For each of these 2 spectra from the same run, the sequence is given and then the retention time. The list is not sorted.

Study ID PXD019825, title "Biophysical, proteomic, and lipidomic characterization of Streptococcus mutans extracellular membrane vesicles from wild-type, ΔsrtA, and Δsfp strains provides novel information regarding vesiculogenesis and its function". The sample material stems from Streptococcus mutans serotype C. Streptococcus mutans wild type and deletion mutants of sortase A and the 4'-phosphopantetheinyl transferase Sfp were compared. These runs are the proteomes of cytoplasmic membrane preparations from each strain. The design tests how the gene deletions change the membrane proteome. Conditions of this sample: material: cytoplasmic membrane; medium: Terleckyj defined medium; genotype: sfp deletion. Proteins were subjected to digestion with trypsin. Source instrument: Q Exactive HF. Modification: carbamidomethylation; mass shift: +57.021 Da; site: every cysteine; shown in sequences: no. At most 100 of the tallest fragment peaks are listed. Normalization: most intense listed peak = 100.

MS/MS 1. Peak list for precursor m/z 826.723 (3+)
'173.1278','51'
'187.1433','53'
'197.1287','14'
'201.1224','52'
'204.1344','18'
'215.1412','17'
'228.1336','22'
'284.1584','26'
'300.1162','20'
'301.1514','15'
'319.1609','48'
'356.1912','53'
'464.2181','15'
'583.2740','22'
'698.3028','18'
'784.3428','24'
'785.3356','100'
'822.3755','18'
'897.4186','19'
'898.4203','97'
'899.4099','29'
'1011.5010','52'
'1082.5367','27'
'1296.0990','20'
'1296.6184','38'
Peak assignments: 204.1344: y2, 319.1609: y3, 583.2740: y5, 698.3028: y6, 785.3356: y7, 898.4203: y8, 1011.5010: y9, 1082.5367: y10, 228.1336: b2, 356.1912: b3, 822.3755: b7, 301.1514: y3-H2O, 464.2181: y4-H2O, 173.1278: internal LS-CO, 201.1224: internal LS
Suggested sequence: LNQMSTFWTESAAILSDTYN(deam)GK
Estimated confidence: 98%
Recorded at 130.7 min

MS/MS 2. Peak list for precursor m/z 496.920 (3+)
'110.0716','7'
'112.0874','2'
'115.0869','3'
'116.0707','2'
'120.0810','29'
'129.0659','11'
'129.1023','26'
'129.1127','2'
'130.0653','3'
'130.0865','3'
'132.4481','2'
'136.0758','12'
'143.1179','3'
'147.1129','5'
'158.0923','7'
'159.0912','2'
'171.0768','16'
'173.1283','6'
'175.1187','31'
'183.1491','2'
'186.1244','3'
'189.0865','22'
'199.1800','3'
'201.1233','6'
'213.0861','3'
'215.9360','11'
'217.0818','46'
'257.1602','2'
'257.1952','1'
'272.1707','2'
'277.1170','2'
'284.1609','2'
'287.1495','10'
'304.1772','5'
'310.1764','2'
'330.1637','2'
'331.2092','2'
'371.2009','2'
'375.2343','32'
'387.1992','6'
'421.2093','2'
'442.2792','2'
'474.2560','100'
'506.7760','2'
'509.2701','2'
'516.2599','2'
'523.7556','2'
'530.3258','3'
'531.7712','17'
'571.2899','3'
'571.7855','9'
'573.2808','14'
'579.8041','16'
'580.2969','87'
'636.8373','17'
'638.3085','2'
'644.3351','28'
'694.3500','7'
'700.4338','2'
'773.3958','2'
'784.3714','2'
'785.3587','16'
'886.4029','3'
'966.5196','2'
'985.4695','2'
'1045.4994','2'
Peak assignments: 175.1187: y1, 375.2343: y3, 644.3351: y6, 474.2560: y8²⁺, 531.7712: y9²⁺, 580.2969: y10²⁺, 387.1992: y10³⁺, 636.8373: y11²⁺, 694.3500: y12²⁺, 217.0818: b2, 330.1637: b3, 158.0923: y1-NH3, 257.1602: y2-NH3, 1045.4994: y9-NH3, 571.2899: y10-H2O²⁺, 571.7855: y10-NH3²⁺, 189.0865: a2, 173.1283: internal TV-CO, 201.1233: internal TV, 213.0861: internal PN(deam), 304.1772: internal FR, 112.0874: Imm-R-NH3, 120.0810: Imm-F, 129.1127: Imm-R
Suggested sequence: TDIPN(deam)FRPGDTVR
Estimated confidence: 99%
Recorded at 52.2 min